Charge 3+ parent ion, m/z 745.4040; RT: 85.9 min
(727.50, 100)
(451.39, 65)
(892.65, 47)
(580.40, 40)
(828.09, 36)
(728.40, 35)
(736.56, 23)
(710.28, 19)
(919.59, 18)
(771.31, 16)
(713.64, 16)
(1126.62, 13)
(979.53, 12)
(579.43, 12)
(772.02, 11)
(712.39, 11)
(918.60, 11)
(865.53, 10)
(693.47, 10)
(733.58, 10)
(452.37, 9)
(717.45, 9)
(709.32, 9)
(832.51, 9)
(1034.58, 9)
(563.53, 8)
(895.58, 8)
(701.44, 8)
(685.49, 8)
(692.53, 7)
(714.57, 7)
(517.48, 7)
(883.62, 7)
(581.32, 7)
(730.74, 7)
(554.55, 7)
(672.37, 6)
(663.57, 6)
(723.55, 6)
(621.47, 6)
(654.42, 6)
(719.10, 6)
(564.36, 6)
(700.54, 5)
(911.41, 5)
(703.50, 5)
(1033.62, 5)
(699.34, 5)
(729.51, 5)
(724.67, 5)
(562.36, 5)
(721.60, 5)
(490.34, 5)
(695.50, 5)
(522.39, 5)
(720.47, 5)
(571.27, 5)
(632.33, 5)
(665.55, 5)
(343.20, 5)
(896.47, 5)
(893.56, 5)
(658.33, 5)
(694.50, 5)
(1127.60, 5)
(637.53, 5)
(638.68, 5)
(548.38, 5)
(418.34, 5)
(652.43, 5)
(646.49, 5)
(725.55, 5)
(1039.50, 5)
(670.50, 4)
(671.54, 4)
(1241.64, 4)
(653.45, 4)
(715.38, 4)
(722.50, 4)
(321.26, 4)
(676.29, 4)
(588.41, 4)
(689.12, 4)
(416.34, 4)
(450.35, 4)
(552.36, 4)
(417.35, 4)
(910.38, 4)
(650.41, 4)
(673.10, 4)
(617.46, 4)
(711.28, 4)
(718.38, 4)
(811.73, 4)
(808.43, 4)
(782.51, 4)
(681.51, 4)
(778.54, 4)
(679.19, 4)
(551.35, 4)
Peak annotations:
m/z 451.39: y1
m/z 580.40: y2
m/z 693.47: y3
m/z 808.43: y4
m/z 865.53: y5
m/z 418.34: b1
m/z 517.48: b2
m/z 588.41: b3
m/z 703.50: b4
m/z 832.51: b5
m/z 979.53: b6
m/z 1126.62: b7
m/z 1241.64: b8
m/z 771.31: b11(2+)
m/z 828.09: b12(2+)
m/z 892.65: b13(2+)
m/z 562.36: y2-18
m/z 452.37: y1 isotope
m/z 581.32: y2 isotope
m/z 694.50: y3 isotope
m/z 1127.60: b7 isotope
Peptide: (+304.21)-LVADEFFDQGDLEK(+304.21) (probable)
PTMs: a TMTpro tag on the N-terminus and a TMTpro tag on K14; Calculated mass: 2233.1764 Da; Precursor mass error: +6.2 ppm; Intensity explained: 34%; Cleavages seen: 13 of 13; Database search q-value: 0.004; Observed mass: 2233.190 Da; Residues the ladder does not order: none

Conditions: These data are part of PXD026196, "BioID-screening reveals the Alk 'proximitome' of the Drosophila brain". Sample from Drosophila melanogaster. The sample: material: larval brain; extract: streptavidin pull-down of biotinylated proteins. The digesting enzyme was trypsin. Measured on Orbitrap Fusion Lumos (CID). Expect fragment mass errors of up to 0.5 m/z.